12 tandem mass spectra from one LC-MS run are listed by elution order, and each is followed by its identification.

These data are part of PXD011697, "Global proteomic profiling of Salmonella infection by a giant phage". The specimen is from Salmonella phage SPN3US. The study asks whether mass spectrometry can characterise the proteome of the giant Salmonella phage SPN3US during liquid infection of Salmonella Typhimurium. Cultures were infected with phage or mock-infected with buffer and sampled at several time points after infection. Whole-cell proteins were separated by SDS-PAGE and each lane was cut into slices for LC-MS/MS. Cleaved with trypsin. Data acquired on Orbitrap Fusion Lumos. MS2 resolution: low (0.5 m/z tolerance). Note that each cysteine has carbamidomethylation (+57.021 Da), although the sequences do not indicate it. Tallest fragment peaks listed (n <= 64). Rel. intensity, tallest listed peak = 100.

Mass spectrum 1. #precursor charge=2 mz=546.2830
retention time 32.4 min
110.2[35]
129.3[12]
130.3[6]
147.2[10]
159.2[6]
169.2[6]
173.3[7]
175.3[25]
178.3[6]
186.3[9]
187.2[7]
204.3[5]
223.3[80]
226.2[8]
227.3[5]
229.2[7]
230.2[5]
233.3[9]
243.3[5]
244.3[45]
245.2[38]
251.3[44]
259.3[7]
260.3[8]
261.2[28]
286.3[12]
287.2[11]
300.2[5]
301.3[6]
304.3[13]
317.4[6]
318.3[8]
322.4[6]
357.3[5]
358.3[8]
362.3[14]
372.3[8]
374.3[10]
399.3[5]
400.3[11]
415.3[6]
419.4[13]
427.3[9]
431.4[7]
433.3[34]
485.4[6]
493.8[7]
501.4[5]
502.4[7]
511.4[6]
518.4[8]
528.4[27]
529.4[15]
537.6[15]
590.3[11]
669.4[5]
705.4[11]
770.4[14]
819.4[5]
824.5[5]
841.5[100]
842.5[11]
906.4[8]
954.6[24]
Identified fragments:
ion	m/z
y1 +R	175.3
y3 +HD	427.3
y5 +LE	669.4
y6 +T	770.4
y7 +A	841.5
y8 +I	954.6
b2 +HI	251.3
b3 +A	322.4
y7-NH3	824.5
b2-H2O	233.3
b3-H2O	304.3
b5-H2O	518.4
a2	223.3
p-H2O²⁺	537.6
y7 13C	842.5
Leading candidate: HIATLEHDR
Conf.: 0.99
Calculated monoisotopic mass: 1090.5520 Da
Mass error: -0.5 ppm
Intensity explained: 41%

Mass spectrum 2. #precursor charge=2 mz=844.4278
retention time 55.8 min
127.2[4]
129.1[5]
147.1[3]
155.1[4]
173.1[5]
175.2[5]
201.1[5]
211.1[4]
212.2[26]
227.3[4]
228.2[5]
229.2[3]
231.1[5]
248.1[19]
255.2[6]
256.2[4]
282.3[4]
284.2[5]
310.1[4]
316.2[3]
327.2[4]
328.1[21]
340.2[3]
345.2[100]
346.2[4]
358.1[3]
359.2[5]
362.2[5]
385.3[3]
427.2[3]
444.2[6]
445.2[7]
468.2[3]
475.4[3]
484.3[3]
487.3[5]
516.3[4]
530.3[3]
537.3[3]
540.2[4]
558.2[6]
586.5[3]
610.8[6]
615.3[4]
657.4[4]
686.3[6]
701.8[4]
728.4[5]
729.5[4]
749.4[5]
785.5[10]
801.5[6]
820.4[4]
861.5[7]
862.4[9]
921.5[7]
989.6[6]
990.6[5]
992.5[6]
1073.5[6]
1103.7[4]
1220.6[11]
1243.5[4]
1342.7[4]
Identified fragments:
ion	m/z
y1 +R	175.2
y3 +PS	359.2
y4 +Q	487.3
y7 +AYV	820.4
y9 +AT	992.5
y11 +PM	1220.6
y11²⁺	610.8
b5	468.2
a6	537.3
Leading candidate: ALGPEPMATAYVQPSR
Conf.: 0.90
Calculated monoisotopic mass: 1686.8399 Da
Mass error: +0.7 ppm
Intensity explained: 11%

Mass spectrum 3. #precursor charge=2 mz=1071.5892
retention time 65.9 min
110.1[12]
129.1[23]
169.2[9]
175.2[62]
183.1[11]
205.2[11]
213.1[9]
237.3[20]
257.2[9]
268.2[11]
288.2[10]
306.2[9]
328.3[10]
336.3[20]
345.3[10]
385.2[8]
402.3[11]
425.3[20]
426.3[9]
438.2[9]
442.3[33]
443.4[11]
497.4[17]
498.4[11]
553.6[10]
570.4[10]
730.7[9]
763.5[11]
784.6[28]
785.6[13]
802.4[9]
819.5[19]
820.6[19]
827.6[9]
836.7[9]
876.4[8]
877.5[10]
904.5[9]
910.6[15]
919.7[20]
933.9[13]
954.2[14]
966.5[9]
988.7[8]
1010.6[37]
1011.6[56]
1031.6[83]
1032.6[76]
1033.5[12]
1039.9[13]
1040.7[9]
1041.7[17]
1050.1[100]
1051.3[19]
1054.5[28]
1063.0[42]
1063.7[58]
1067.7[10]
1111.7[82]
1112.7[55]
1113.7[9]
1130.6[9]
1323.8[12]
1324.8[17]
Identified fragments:
ion	m/z
y1 +R	175.2
y3 +AV	345.3
y4 +P	442.3
y5 +K	570.4
y7 +TL	784.6
y9 +PE	1010.6
y10 +T	1111.7
y12 +PD	1323.8
b2 +GF	205.2
b3 +T	306.2
b7	819.5
b9 +PD	1031.6
y2-NH3	257.2
y3-NH3	328.3
b3-H2O	288.2
b4-H2O	385.2
b7-NH3	802.4
p-H2O²⁺	1063.0
y4 13C	443.4
y7 13C	785.6
y10 13C	1112.7
Leading candidate: GFTPLFRPDTPETLKPAVR
Conf.: 0.99
Calculated monoisotopic mass: 2141.1633 Da
Mass error: +0.2 ppm
Intensity explained: 41%

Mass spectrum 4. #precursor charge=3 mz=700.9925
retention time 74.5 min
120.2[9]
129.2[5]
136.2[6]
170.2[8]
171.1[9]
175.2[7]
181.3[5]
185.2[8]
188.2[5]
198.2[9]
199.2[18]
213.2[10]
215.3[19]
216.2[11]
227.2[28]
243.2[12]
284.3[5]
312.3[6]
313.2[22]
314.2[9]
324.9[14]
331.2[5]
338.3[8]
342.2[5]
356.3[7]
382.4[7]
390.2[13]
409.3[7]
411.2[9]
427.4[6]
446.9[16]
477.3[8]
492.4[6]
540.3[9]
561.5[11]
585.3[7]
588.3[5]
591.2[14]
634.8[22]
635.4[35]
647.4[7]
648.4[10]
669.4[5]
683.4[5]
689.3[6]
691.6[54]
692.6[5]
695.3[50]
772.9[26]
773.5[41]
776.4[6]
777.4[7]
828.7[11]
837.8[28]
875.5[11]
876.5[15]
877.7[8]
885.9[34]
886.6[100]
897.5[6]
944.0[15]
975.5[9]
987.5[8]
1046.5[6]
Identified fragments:
ion	m/z
y1 +R	175.2
y4 +LFG	492.4
y5 +R	648.4
y5²⁺	324.9
y6²⁺ +D	382.4
y7²⁺ +E	446.9
y9²⁺ +ND	561.5
y10²⁺ +F	634.8
y11²⁺ +I	691.6
y12²⁺ +Y	772.9
y13²⁺ +E	837.8
y14²⁺ +P	885.9
y14³⁺	591.2
b3 +QSD	331.2
y7-NH3	875.5
b2-H2O	198.2
b2-NH3	199.2
b3-H2O	313.2
b4-NH3	411.2
b5-NH3	540.3
a2	188.2
p-H2O³⁺	695.3
F immonium	120.2
Y immonium	136.2
Leading candidate: QSDPEYIFNDEDRLFGR
Conf.: 0.99
Calculated monoisotopic mass: 2099.9548 Da
Mass error: +0.4 ppm
Intensity explained: 45%

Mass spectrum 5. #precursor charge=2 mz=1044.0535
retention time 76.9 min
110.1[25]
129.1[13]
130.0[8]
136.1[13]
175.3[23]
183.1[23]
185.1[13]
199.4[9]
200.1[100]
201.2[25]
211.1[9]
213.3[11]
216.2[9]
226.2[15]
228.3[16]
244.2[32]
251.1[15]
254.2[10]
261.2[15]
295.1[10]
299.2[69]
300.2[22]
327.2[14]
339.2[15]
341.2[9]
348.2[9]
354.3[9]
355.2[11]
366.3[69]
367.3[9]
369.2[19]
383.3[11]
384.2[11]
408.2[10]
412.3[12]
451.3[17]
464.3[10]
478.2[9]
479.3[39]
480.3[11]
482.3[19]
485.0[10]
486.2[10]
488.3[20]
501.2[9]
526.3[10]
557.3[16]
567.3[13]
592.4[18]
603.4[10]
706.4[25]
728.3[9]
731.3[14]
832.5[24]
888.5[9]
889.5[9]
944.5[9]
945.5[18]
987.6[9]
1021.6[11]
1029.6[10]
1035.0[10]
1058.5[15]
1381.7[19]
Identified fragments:
ion	m/z
y2 +PK	244.2
y4 +EQ	501.2
y8	944.5
y9 +N	1058.5
y12 +PIL	1381.7
b3 +VEH	366.3
b4 +L	479.3
b5 +I	592.4
b6 +N	706.4
b9 +PIL	1029.6
y1-H2O	129.1
y2-H2O	226.2
y3-H2O	354.3
y3-NH3	355.2
b2-H2O	211.1
b3-H2O	348.2
a4	451.3
a8	888.5
p-H2O²⁺	1035.0
H immonium	110.1
b3 13C	367.3
b4 13C	480.3
Leading candidate: VEHLINPILNSLNEEQPK
Conf.: 0.90
Calculated monoisotopic mass: 2086.1059 Da
Mass error: -6.4 ppm
Intensity explained: 35%

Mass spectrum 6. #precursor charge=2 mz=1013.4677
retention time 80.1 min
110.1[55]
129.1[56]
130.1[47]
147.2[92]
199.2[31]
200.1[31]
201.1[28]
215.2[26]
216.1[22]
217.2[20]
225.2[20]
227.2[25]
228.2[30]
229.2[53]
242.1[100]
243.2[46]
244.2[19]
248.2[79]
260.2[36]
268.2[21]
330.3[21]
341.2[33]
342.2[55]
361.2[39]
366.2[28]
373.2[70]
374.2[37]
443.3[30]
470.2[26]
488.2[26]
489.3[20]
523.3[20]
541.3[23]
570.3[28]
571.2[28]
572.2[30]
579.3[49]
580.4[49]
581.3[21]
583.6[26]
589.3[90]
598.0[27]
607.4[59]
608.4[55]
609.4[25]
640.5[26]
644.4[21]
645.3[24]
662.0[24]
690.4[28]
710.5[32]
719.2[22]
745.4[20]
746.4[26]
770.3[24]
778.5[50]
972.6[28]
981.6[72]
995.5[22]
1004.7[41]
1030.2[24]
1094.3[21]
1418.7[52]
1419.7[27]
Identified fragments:
ion	m/z
y1 +K	147.2
y2 +T	248.2
y3 +L	361.2
y5 +PM	589.3
y6 +T	690.4
b5	662.0
b6 +G	719.2
b9 +FLD	1094.3
y1-H2O	129.1
b5-H2O	644.4
p-H2O²⁺	1004.7
H immonium	110.1
Leading candidate: FM[Oxidation]DDHGFLDIETPMLTK
Conf.: 0.99
Calculated monoisotopic mass: 2024.9224 Da
Mass error: -0.7 ppm
Intensity explained: 24%

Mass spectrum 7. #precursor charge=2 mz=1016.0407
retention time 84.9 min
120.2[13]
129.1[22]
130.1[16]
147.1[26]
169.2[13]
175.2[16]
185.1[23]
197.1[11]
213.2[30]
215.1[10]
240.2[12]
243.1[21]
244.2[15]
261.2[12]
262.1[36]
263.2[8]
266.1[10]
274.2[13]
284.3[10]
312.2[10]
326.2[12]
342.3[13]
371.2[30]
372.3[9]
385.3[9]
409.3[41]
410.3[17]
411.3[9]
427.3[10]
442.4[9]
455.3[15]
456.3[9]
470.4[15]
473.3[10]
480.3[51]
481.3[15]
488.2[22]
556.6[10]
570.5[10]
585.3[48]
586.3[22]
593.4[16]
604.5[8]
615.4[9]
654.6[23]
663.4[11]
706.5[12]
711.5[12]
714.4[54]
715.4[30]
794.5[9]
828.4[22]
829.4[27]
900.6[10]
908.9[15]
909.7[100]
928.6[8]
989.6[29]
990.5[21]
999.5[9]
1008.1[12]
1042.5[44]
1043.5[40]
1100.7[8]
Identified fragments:
ion	m/z
y1 +K	147.1
y2 +D	262.1
y3 +F	409.3
y4 +A	480.3
y5 +I	593.4
y6 +L	706.5
y9 +PVS	989.6
y17²⁺	908.9
b2 +VD	215.1
b4 +VR	470.4
b5 +D	585.3
b10	1042.5
y1-H2O	129.1
b2-H2O	197.1
a4	442.4
F immonium	120.2
y4 13C	481.3
b5 13C	586.3
y9 13C	990.5
Leading candidate: VDVRDATGIDPVSLIAFDK
Conf.: 0.99
Calculated monoisotopic mass: 2030.0684 Da
Mass error: -0.8 ppm
Intensity explained: 37%

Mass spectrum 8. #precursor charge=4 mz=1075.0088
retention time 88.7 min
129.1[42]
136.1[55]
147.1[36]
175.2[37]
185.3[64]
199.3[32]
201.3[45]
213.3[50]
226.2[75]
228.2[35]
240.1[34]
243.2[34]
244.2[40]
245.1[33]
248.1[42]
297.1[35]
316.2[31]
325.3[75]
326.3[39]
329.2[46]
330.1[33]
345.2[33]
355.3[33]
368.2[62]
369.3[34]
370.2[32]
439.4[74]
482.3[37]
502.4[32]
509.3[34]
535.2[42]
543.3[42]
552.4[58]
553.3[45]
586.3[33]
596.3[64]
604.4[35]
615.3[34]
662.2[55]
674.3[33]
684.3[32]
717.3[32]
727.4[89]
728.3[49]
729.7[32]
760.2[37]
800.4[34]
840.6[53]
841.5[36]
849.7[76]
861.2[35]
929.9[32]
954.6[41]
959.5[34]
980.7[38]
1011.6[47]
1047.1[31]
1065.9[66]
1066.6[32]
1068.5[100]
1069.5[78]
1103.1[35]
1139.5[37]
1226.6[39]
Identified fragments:
ion	m/z
y1 +K	147.1
y2 +T	248.1
y4 +NF	509.3
y5 +S	596.3
y6 +M	727.4
y7 +I	840.6
y8 +N	954.6
y9 +G	1011.6
y10 +G	1068.5
y11 +A	1139.5
y12 +S	1226.6
y20²⁺	1047.1
b2 +VI	213.3
b8	849.7
b20²⁺	1103.1
a2	185.3
Y immonium	136.1
y6 13C	728.3
y7 13C	841.5
y10 13C	1069.5
Leading candidate: VILTGDHITDSTSSQDEYNQPQVNISLDSAGGNIMSNFTK
Conf.: 0.90
Calculated monoisotopic mass: 4296.0128 Da
Mass error: -1.6 ppm
Intensity explained: 37%

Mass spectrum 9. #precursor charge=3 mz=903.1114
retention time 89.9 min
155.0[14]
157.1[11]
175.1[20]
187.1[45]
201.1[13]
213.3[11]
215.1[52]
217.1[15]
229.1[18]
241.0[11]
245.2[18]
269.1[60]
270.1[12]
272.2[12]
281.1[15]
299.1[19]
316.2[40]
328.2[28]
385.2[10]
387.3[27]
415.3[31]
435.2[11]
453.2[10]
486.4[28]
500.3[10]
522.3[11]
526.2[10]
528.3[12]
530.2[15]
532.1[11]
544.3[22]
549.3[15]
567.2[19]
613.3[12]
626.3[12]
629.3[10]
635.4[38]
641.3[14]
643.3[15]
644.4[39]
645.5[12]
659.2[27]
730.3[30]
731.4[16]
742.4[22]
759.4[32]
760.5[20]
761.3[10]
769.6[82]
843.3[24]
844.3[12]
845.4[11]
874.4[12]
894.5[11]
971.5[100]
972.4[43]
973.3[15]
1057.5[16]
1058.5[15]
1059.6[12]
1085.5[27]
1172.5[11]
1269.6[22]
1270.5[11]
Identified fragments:
ion	m/z
y1 +R	175.1
y3 +VI	387.3
y5 +QE	644.4
y6 +D	759.4
y7 +D	874.4
y8 +P	971.5
y8²⁺	486.4
y9 +N	1085.5
y10 +S	1172.5
y11 +P	1269.6
y11²⁺	635.4
y14²⁺ +PGN	769.6
b2 +DV	215.1
b3 +L	328.2
b6 +PFA	643.3
b7 +V	742.4
b10 +EDA	1057.5
y1-H2O	157.1
a2	187.1
a5	544.3
y5 13C	645.5
y6 13C	760.5
y8 13C	972.4
y11 13C	1270.5
Leading candidate: DVLPFAVEDAIPGNPSNPDDQEVIR
Conf.: 0.99
Calculated monoisotopic mass: 2706.3137 Da
Mass error: -0.5 ppm
Intensity explained: 53%

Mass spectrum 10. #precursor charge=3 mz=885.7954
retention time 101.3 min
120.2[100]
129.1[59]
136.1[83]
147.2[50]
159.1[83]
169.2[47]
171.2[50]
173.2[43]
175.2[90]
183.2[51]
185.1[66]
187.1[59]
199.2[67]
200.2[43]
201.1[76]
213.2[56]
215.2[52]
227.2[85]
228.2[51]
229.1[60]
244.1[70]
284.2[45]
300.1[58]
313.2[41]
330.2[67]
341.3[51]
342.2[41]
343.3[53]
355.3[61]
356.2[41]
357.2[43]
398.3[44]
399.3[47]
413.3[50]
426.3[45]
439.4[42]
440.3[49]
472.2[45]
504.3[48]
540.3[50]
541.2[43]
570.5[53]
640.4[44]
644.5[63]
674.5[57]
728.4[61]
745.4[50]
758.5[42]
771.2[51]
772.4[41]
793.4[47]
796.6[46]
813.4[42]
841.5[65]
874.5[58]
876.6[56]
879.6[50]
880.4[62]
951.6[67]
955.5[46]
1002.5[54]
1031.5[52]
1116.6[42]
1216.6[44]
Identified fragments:
ion	m/z
y1 +R	175.2
y4 +TLD	504.3
y6 +GI	674.5
y7 +A	745.4
y8 +E	874.5
y9 +Q	1002.5
y13²⁺	758.5
b6	728.4
b7 +I	841.5
b8 +N	955.5
b13²⁺	771.2
a1	129.1
a3	357.2
W immonium	159.1
Leading candidate: RVEEDVINQGWITLQEAGITLDR
Conf.: 0.99
Calculated monoisotopic mass: 2654.3664 Da
Mass error: -0.8 ppm
Intensity explained: 23%

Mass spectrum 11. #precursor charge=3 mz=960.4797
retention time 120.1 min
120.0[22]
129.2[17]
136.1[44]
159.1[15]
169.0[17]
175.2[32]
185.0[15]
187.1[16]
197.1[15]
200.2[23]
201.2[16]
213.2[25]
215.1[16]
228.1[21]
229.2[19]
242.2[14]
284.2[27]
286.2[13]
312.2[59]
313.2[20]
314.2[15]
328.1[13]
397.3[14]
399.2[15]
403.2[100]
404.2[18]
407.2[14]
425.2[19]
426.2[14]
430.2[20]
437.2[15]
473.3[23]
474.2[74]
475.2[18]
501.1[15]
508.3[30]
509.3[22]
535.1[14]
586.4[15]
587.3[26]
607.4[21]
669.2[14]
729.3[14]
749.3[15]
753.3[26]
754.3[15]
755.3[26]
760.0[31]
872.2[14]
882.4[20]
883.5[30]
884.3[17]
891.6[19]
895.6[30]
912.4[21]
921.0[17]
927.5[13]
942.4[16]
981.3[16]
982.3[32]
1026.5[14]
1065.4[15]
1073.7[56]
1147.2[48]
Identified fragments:
ion	m/z
y1 +R	175.2
y4 +AIA	430.2
y13²⁺	760.0
y16²⁺ +GVD	895.6
y19²⁺ +NLE	1073.7
y20²⁺ +F	1147.2
b3 +[Gln->pyro-Glu]-QYQ	403.2
b4 +A	474.2
b5 +L	587.3
y2-H2O	228.1
F immonium	120.0
Y immonium	136.1
b3 13C	404.2
b4 13C	475.2
Leading candidate: [Gln->pyro-Glu]-QYQALFNLEGVDLEFRDEALDAIAR
Conf.: 0.90
Calculated monoisotopic mass: 2878.4137 Da
Mass error: +1.2 ppm
Intensity explained: 36%

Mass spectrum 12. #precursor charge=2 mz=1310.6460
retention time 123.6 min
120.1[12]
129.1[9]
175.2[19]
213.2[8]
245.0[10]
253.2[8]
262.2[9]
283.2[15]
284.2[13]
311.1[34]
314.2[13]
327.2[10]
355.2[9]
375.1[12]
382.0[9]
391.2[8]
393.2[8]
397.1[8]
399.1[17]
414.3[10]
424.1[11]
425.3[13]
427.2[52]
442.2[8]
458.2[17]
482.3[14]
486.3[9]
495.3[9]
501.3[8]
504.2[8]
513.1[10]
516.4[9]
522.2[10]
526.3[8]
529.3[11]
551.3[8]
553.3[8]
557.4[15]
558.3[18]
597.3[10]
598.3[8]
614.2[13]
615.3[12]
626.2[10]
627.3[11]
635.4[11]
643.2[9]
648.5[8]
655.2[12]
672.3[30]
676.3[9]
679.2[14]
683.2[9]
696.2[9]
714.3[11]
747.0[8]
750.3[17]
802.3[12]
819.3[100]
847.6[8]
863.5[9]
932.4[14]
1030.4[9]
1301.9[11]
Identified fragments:
ion	m/z
y3 +DEK	391.2
y4 +L	504.2
y5 +M	635.4
y6 +D	750.3
y7 +L	863.5
b2 +FY	311.1
b3 +F	458.2
y1-H2O	129.1
y4-H2O	486.3
b4-H2O	553.3
a2	283.2
a5	614.2
p-H2O²⁺	1301.9
Leading candidate: FYFIAPDALAM[Oxidation]PQYILDMLDEK
Conf.: 0.90
Calculated monoisotopic mass: 2619.2641 Da
Mass error: +5.1 ppm
Intensity explained: 19%